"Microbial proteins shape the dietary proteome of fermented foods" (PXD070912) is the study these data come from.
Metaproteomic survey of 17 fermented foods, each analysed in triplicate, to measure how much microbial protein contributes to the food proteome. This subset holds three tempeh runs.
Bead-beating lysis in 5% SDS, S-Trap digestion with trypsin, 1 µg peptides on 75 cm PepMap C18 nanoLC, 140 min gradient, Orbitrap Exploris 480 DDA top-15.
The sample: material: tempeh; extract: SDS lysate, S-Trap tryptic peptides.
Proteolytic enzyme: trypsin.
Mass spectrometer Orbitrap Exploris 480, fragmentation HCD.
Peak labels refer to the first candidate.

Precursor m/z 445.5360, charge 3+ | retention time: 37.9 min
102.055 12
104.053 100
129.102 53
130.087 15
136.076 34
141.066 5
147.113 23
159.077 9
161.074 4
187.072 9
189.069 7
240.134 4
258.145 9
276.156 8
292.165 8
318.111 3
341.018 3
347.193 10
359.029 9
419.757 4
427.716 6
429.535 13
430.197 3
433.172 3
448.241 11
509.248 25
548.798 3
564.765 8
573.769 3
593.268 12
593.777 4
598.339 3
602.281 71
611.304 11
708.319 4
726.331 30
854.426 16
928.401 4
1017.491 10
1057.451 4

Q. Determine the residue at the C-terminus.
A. K, lysine.

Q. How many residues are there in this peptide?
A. 11 amino acid residues.

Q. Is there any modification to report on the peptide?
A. Nope.

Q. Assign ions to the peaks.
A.
  147.113 y(1) +K
  276.156 y(2) +E
  347.193 y(3) +A
  448.241 y(4) +T
  611.304 y(5) +Y
  726.331 y(6) +D
  854.426 y(7) +K
  427.716 y(7)(2+)
  1017.491 y(8) +Y
  509.248 y(8)(2+)
  573.769 y(9)(2+) +E
  602.281 y(10)(2+) +G
  189.069 b(2) +MG
  318.111 b(3) +E
  129.102 y(1)-H2O
  130.087 y(1)-NH3
  258.145 y(2)-H2O
  708.319 y(6)-H2O
  564.765 y(9)-H2O(2+)
  161.074 a(2)
  159.077 internal GE-CO
  187.072 internal GE
  292.165 internal YK
  102.055 imm. E
  104.053 imm. M
  136.076 imm. Y

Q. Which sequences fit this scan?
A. MGEYKDYTAEK
Confidence: 0.99

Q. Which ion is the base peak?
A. The m/z 104.053 peak is imm. M, meaning the immonium ion of methionine.

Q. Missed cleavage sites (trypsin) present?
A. The enzyme failed to cut after K5, giving a count of 1.